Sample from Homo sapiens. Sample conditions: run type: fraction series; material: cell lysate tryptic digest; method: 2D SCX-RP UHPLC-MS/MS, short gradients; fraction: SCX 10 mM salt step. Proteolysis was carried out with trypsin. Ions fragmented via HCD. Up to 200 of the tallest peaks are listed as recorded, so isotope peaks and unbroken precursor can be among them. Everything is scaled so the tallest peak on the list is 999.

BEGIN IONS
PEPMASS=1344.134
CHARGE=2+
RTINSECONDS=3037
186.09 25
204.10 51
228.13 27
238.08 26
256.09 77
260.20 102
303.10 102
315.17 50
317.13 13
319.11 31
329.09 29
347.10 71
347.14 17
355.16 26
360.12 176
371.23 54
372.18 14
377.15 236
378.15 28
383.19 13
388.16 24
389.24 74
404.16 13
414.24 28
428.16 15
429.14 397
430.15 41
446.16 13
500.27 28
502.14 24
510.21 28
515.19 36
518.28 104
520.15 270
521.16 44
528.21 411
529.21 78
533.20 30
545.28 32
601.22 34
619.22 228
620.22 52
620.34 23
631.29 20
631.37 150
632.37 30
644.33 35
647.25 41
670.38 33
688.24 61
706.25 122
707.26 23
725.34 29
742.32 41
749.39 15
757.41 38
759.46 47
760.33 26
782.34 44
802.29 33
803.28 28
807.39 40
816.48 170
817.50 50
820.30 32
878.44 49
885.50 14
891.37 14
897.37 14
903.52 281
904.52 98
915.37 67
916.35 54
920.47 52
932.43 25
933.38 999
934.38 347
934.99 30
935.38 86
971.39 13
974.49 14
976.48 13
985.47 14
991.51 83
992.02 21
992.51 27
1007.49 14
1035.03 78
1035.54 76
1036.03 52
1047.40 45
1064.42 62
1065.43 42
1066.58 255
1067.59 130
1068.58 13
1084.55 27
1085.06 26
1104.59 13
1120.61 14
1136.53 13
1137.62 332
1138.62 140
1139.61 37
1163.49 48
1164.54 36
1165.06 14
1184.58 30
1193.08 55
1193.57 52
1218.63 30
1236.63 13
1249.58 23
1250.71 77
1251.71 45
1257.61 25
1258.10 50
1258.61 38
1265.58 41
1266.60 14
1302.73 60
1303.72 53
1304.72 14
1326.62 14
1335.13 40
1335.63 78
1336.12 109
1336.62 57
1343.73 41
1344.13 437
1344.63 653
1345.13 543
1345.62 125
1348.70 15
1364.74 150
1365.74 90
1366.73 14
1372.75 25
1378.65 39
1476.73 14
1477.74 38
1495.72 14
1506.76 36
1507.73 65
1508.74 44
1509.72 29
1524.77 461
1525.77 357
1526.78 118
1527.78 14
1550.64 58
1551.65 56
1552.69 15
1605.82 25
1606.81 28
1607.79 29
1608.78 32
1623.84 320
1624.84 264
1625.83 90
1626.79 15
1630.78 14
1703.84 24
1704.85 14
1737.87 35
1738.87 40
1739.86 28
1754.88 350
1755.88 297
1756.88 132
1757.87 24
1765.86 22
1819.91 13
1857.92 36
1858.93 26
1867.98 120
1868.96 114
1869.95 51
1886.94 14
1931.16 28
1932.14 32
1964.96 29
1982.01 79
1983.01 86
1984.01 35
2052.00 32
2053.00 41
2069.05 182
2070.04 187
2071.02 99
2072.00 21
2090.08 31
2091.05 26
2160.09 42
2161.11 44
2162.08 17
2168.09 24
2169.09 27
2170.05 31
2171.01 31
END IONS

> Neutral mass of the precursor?
Using (m/z − 1.00728) × 2, the mass is 2686.253 Da.

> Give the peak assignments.
| m/z | ion |
|---|---|
| 260.20 | y2 +LK |
| 389.24 | y3 +E |
| 518.28 | y4 +E |
| 631.37 | y5 +L |
| 759.46 | y6 +K |
| 816.48 | y7 +G |
| 903.52 | y8 +S |
| 1066.58 | y9 +Y |
| 1137.62 | y10 +A |
| 1250.71 | y11 +L |
| 1364.74 | y12 +N |
| 1524.77 | y13 +C(cam) |
| 1623.84 | y14 +V |
| 1754.88 | y15 +M |
| 1867.98 | y16 +L |
| 1982.01 | y17 +N |
| 991.51 | y17 2+ |
| 2069.05 | y18 +S |
| 1035.03 | y18 2+ |
| 2168.09 | y19 +V |
| 1084.55 | y19 2+ |
| 1193.08 | y21 2+ +GC(cam) |
| 1257.61 | y22 2+ +E |
| 303.10 | b2 +(ac)-ME |
| 360.12 | b3 +G |
| 520.15 | b4 +C(cam) |
| 619.22 | b5 +V |
| 706.25 | b6 +S |
| 820.30 | b7 +N |
| 933.38 | b8 +L |
| 1064.42 | b9 +M |
| 1163.49 | b10 +V |
| 1550.64 | b13 +C(cam)NL |
| 371.23 | y3-H2O |
| 500.27 | y4-H2O |
| 885.50 | y8-H2O |
| 1506.76 | y13-H2O |
| 1507.73 | y13-NH3 |
| 1605.82 | y14-H2O |
| 1606.81 | y14-NH3 |
| 1737.87 | y15-NH3 |
| 2052.00 | y18-NH3 |
| 1184.58 | y21-NH3 2+ |
| 502.14 | b4-H2O |
| 601.22 | b5-H2O |
| 688.24 | b6-H2O |
| 802.29 | b7-H2O |
| 915.37 | b8-H2O |
| 916.35 | b8-NH3 |
| 1047.40 | b9-NH3 |
| 1335.13 | precursor-H2O 2+ |
| 1335.63 | precursor-NH3 2+ |
| 1344.13 | precursor 2+ |
| 228.13 | int. NL |
| 315.17 | int. SNL |
| 317.13 | int. GC(cam)V |
| 329.09 | int. EGC(cam)-H2O |
| 347.10 | int. EGC(cam) |
| 347.14 | int. C(cam)VS |
| 372.18 | int. LEE |
| 388.16 | int. C(cam)NL |
| 404.16 | int. GC(cam)VS |
| 414.24 | int. VSNL |
| 521.16 | b4 M+1 |
| 620.22 | b5 M+1 |
| 632.37 | y5 M+1 |
| 707.26 | b6 M+1 |
| 904.52 | y8 M+1 |
| 934.38 | b8 M+1 |
| 935.38 | b8 M+2 |
| 1035.54 | y18 2+ M+1 |
| 1065.43 | b9 M+1 |
| 1067.59 | y9 M+1 |
| 1068.58 | y9 M+2 |
| 1138.62 | y10 M+1 |
| 1251.71 | y11 M+1 |
| 1336.12 | precursor-NH3 2+ M+1 |
| 1336.62 | precursor-NH3 2+ M+2 |
| 1344.63 | precursor 2+ M+1 |
| 1345.13 | precursor 2+ M+2 |
| 1365.74 | y12 M+1 |
| 1508.74 | y13-NH3 M+1 |
| 1525.77 | y13 M+1 |
| 1526.78 | y13 M+2 |
| 1527.78 | y13 M+3 |
| 1551.65 | b13 M+1 |
| 1624.84 | y14 M+1 |
| 1625.83 | y14 M+2 |
| 1738.87 | y15-NH3 M+1 |
| 1739.86 | y15-NH3 M+2 |
| 1755.88 | y15 M+1 |
| 1756.88 | y15 M+2 |
| 1983.01 | y17 M+1 |
| 1984.01 | y17 M+2 |
| 2053.00 | y18-NH3 M+1 |
| 2070.04 | y18 M+1 |
| 2169.09 | y19 M+1 |

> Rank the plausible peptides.
(ac)-MEGC(cam)VSNLMVC(cam)NLAYSGKLEELK
Probability correct: 99%

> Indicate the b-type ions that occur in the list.
b2, b3, b4, b5, b6, b7, b8, b9, b10 and b13.

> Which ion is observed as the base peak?
You are looking at b8 at m/z 933.38, which corresponds to the first 8 residues (MEGCVSNL), charge 1+.

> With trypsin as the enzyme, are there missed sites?
1: after K18.